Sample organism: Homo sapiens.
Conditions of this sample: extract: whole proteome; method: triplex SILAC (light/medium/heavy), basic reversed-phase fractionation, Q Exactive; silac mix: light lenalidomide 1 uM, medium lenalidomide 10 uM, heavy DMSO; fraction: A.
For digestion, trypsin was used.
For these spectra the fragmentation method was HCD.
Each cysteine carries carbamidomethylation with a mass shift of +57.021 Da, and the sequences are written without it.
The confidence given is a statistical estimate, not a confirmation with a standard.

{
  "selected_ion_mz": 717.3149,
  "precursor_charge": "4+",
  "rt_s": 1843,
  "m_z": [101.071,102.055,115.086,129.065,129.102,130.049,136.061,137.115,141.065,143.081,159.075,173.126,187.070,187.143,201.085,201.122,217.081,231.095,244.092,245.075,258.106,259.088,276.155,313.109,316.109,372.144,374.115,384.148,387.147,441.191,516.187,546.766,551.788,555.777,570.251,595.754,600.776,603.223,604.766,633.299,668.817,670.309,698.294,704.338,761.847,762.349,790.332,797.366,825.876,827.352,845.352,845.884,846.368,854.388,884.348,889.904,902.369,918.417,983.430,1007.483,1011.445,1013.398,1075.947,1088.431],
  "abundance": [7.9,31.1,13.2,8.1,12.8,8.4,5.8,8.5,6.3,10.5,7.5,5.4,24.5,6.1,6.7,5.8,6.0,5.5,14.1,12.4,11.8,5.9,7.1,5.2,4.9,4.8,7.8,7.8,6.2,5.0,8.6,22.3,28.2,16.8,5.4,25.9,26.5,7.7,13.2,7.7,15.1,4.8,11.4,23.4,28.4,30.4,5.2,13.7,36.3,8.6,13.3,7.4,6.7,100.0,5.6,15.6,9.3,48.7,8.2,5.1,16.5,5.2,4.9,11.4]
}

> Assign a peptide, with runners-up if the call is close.
1. AADEESLEGEGAGGADAAEESSGTKRDEK - 99%

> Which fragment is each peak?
{"101.07": "internal-GA-CO", "102.06": "immonium E", "115.09": "a2", "129.07": "internal-GA", "129.10": "y1-H2O", "141.07": "internal-GT-H2O", "143.08": "b2", "159.08": "internal-GT", "173.13": "internal-SL-CO", "187.07": "internal-AD", "201.09": "internal-AE", "201.12": "internal-SL", "217.08": "internal-ES", "244.09": "internal-GEG", "245.08": "internal-DE", "258.11": "b3", "276.16": "y2", "316.11": "internal-ADE", "374.12": "internal-DEE", "387.15": "b4", "516.19": "b5", "603.22": "b6", "633.30": "y11++", "668.82": "y12++", "698.29": "b7-H2O", "704.34": "y13++", "761.85": "y14++", "762.35": "y14++ isotope", "797.37": "y15++", "825.88": "y16++", "845.35": "b8", "845.88": "y17-NH3++", "854.39": "y17++", "884.35": "b9-H2O", "889.90": "y18++", "902.37": "b9", "918.42": "y19++", "1011.45": "y21++", "1013.40": "b10-H2O", "1088.43": "b11"}

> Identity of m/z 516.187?
Peak m/z 516.187 -> b5: the first 5 residues (AADEE), charge 1+.

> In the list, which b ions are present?
b2, b3, b4, b5, b6, b8, b9 and b11.

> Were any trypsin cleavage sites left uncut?
The enzyme failed to cut after K25 and R26, giving a count of 2.

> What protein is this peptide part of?
Protein cramped-like (CRAMP1, Q96RY5), residues 22 to 50.